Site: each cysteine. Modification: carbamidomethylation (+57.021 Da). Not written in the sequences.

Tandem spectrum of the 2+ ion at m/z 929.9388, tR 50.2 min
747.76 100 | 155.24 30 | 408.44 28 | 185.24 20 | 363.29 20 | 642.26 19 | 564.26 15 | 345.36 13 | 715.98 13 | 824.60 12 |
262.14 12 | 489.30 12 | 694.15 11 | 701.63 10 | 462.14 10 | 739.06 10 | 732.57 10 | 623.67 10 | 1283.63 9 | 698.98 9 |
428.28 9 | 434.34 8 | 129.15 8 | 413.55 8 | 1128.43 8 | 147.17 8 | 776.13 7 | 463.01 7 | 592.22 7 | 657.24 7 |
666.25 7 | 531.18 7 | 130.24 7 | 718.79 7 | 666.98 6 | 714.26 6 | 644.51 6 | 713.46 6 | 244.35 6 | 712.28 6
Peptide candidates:
* FSQVLHDIGENEGGIDK selected as M+1, probability 0.65
* other, probability 0.35
Observed mass: 1857.863 Da (M+1 peak)
Peak identities:
147.17 y1
262.14 y2
489.30 y5
732.57 y7
1283.63 y12
642.26 y12^2
698.98 y13^2
363.29 b3
462.14 b4
712.28 b6
129.15 y1-H2O
244.35 y2-H2O
1128.43 y11-H2O
345.36 b3-H2O
434.34 a4

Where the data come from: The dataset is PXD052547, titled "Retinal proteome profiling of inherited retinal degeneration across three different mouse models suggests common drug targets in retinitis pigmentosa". Material from Mus musculus was analysed. The protease used was trypsin. The instrument was Orbitrap Fusion Lumos, and the fragmentation method was HCD. Fragment m/z values are accurate only to about 0.5.